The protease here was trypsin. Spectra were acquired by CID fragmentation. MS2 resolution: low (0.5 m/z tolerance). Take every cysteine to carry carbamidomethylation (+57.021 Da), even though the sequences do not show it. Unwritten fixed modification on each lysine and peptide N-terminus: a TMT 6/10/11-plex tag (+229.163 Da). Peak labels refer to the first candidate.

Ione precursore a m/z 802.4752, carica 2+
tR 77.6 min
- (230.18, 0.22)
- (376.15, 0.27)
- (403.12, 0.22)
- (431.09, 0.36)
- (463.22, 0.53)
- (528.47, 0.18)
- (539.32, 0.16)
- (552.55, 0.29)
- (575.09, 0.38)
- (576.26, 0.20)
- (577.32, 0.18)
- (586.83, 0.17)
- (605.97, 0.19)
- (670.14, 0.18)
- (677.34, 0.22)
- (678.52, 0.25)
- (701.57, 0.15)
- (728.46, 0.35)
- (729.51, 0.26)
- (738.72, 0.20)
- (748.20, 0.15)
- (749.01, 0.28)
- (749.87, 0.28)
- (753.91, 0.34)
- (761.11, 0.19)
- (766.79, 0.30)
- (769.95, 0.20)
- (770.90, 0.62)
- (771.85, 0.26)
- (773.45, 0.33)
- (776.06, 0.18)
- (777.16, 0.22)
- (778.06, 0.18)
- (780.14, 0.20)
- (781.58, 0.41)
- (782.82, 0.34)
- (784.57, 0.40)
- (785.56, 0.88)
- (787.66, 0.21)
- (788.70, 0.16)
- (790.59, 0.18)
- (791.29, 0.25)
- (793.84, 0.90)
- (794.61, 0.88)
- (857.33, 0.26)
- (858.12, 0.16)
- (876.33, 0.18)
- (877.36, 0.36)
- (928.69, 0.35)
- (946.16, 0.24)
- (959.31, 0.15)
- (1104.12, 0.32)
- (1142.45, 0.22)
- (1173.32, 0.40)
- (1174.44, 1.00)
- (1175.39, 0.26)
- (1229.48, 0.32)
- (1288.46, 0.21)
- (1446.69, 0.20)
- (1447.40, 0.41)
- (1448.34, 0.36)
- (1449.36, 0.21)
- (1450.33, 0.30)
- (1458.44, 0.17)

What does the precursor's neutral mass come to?
1602.936 Da; that is (m/z − 1.00728) times 2.

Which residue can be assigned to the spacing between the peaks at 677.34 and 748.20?
A residue mass of 71.04, that of alanine (A), matches the observed gap of 70.86.

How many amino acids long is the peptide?
It contains 11 residues.

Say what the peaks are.
y1 at 376.15, a2 at 403.12, b2 at 431.09, y2 at 463.22, y4 at 677.34, b5 at 728.46, y5 at 748.20, y6 at 876.33, y9 at 1173.32

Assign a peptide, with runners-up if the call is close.
SNPSIQATLSK
Certainty: 99%

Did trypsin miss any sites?
None were missed.

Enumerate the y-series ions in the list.
y1, y2, y4, y5, y6 and y9.